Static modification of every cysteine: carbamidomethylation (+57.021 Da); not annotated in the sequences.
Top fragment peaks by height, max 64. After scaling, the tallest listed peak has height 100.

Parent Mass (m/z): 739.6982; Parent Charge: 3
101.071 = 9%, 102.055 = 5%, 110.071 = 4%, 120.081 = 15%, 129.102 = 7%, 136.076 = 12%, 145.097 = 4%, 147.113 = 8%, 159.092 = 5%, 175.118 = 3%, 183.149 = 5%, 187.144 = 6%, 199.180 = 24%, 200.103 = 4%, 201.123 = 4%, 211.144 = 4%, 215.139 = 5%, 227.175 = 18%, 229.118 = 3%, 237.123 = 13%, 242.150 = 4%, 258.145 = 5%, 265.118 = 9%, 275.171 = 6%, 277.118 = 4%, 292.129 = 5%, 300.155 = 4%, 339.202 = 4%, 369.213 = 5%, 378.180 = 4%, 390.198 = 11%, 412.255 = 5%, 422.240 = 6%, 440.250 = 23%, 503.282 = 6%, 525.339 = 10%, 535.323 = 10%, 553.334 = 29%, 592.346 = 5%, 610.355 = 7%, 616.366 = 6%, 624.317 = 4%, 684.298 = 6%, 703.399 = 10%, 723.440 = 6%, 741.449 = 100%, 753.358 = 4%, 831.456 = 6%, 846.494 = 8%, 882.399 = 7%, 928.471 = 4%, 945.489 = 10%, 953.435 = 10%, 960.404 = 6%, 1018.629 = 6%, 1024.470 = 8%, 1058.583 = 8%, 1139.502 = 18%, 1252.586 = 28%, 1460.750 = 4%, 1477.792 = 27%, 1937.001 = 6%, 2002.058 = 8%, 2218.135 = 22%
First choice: TYYQQFEAQLNQSLIDQK
How sure: firm, 99%
Mods: none | Formula: C99H149N25O33 | Theoretical neutral mass: 2216.0750 Da | Precursor mass error: -1.0 ppm | Bond coverage: 11 of 17 | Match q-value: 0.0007 | Neutral mass: 2216.073 Da | Order not fixed by the main ion series: T1-Y2, Y3-Q5, F6-E7, A8-Q9, L10-N11
Peaks accounted for: imm Q = 101.071, imm E = 102.055, imm F = 120.081, y1-H2O = 129.102, imm Y = 136.076, y1 = 147.113, a2 = 237.123, y2-NH3 = 258.145, b2 = 265.118, y2 = 275.171, y3 = 390.198, y4 = 503.282, y5 = 616.366, b5 = 684.298, y6 = 703.399, y7 = 831.456, y8-NH3 = 928.471, b7 = 960.404, y9 = 1058.583

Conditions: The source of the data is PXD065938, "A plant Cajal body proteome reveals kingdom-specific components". The sample originates from Nicotiana benthamiana. Sample details: material: leaf nuclear fractions and isolated Cajal bodies; extract: fluorescence-activated sorted nuclei and particles, crosslink reversed; method: label-free, Orbitrap Exploris 480, top20 HCD; pooled peak list. The peptides result from digestion with trypsin. Fragments with a clear isotope pattern were recalculated as singly charged ions.